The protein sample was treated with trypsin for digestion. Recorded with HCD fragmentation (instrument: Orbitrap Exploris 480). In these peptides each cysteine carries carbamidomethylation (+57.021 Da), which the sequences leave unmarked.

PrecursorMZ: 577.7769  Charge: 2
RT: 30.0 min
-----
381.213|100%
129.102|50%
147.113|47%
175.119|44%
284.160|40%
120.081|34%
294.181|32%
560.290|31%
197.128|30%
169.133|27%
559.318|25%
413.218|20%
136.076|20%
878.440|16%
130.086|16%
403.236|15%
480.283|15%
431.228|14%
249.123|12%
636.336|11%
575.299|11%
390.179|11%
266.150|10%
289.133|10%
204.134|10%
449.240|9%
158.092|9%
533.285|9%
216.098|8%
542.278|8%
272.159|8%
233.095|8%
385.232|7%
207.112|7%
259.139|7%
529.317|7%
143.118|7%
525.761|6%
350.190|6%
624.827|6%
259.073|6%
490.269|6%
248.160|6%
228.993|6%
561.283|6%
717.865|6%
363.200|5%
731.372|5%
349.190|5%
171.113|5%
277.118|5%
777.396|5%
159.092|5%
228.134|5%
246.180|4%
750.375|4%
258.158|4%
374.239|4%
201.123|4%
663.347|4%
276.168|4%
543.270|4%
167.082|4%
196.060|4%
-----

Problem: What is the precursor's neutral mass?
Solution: 1153.539 Da = 2 × (m/z − 1.00728).

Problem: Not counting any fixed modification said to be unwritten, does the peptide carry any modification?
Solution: No.

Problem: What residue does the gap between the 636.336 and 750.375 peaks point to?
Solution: The gap is 114.039, which matches asparagine (N), residue mass 114.043.

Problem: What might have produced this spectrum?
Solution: FEGANPTGSFK (confidence 99%)

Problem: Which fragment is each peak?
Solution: y3 at 381.213, y1-H2O at 129.102, y1 at 147.113, imm. F at 120.081, y2 at 294.181, y9 at 878.440, y1-NH3 at 130.086, a2 at 249.123, y6 at 636.336, y3-H2O at 363.200, b2 at 277.118, y7 at 750.375, y2-H2O at 276.168